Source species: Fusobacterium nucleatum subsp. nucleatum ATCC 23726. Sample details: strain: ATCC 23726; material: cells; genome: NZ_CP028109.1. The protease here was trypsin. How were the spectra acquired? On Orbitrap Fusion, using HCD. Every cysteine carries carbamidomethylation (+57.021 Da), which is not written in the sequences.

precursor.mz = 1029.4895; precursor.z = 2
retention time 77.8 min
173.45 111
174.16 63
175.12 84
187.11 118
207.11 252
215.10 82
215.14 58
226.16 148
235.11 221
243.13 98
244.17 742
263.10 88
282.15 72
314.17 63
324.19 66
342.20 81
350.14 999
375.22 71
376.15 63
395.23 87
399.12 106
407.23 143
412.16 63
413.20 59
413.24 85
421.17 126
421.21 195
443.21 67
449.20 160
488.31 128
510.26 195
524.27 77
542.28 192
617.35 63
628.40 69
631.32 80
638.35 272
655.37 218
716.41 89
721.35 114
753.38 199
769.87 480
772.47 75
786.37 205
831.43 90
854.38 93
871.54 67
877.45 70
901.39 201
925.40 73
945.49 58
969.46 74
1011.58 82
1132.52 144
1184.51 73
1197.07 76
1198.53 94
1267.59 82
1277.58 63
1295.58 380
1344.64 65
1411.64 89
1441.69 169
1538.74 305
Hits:
1) SFDVAPPSIDKN(deam)SEYYPK (confident)
Modified residues: deamidation on N12
Molecular formula: C94H136N20O32
Calculated monoisotopic mass: 2056.9630 Da
Precursor error: +0.7 ppm
Matched intensity: 57%
Backbone bonds with an ion: 10 of 17
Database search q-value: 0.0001
Source protein: 2,3-bisphosphoglycerate-dependent phosphoglycerate mutase (gpmA, Q8RFG9)
Residues: 115-132
Order not fixed by the main ion series: S1-F2, S8-K11, S13-Y15, P17-K18
Matched peaks: 187.11 internal DV-CO | 207.11 a2 | 215.10 internal DV | 226.16 y2-H2O | 235.11 b2 | 244.17 y2 | 263.10 internal FD | 282.15 internal PPS | 350.14 b3 | 395.23 internal PPSI | 407.23 y3 | 413.20 internal PSID | 421.21 a4 | 449.20 b4 | 510.26 internal PPSID | 638.35 internal PPSIDK | 721.35 y12 2+ | 769.87 y13 2+ | 786.37 y6 | 901.39 y7 | 1344.64 y11 | 1441.69 y12 | 1538.74 y13